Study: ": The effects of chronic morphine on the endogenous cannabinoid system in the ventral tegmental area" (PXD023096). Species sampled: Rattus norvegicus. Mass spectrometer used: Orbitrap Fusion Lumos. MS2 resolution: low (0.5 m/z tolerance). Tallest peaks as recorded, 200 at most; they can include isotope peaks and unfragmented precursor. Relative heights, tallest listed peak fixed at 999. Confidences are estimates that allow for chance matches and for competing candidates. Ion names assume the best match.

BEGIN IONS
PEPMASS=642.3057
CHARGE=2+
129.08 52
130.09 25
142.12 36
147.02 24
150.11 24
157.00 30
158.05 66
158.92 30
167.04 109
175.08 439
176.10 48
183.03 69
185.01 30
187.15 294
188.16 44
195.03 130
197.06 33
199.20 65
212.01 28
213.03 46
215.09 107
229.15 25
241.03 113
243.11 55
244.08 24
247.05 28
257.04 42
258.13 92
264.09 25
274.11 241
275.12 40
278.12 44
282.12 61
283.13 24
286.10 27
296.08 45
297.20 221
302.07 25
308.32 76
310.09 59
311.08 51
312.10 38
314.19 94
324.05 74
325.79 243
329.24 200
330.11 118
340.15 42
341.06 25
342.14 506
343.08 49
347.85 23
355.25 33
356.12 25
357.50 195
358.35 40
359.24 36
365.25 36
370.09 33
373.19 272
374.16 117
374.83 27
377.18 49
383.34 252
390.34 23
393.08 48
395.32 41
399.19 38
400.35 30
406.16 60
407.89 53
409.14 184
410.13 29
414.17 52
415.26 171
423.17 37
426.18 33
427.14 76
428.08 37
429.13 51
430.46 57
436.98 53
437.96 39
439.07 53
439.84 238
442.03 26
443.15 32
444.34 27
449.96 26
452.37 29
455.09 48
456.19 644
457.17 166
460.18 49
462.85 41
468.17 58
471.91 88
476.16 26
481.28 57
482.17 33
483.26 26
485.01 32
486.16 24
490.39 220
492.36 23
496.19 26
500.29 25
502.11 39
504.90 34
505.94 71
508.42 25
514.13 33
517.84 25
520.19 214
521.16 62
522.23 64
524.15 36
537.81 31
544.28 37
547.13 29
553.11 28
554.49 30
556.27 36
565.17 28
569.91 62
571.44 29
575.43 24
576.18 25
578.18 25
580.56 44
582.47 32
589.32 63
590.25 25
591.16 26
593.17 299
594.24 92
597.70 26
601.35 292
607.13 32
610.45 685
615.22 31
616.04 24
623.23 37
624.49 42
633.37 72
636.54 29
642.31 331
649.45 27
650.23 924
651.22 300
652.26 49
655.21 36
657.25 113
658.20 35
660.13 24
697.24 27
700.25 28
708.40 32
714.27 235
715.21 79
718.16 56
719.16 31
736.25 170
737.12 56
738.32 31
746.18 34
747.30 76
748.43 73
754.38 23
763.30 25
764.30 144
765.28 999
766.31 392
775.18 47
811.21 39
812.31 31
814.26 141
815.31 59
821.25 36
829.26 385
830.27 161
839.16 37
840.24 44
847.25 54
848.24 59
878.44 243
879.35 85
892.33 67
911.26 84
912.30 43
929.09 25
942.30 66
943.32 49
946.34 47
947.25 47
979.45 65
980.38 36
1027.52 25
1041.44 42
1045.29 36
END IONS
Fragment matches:
y(1) 175.08
y(2) 274.11
y(3) 373.19
y(4) 520.19
y(5) 657.25
y(5)++ 329.24
y(6) 714.27
y(7) 829.26
y(7)++ 415.26
y(8)++ 471.91
b(2) 241.03
b(3) 342.14
b(4) 455.09
b(7) 764.30
b(8) 911.26
b(8)++ 456.19
b(3)-H2O 324.05
b(5)-NH3 553.11
a(2) 213.03
a(4) 427.14
a(7) 736.25
y(4) 13C 521.16
y(5) 13C 658.20
y(6) 13C 715.21
y(7) 13C 830.27
b(8) 13C 912.30
Best candidate: [-17.0265]-QETLDGHM[+15.9949]VVR
Reliability: 99%
PTMs: ammonia loss on the N-terminus and oxidation on M8 | Formula: C53H86N16O19S | Error: -0.6 ppm | Share of listed intensity explained: 26% | Bond coverage: 9 of 10 | Species: Rattus norvegicus | Observed mass: 1282.597 Da